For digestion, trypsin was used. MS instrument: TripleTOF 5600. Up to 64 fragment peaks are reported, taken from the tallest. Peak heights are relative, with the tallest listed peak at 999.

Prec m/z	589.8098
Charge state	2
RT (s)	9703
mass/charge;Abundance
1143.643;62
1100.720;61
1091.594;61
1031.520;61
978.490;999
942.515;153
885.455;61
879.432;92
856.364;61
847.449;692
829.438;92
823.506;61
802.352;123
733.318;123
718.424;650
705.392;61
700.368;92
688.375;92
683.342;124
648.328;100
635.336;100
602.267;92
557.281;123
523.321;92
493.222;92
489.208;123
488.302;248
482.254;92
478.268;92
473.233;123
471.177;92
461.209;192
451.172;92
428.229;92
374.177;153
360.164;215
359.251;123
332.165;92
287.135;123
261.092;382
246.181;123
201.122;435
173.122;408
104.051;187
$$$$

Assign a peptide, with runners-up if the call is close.
- SLMEVMELVK (confidence 99%)

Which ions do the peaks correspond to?
104.05 is immonium M; 201.12 is b2; 246.18 is y2; 261.09 is internal ME; 332.17 is b3; 461.21 is b4; 488.30 is y4; 718.42 is y6; 802.35 is b7-H2O; 829.44 is y7-H2O; 847.45 is y7; 978.49 is y8; 1091.59 is y9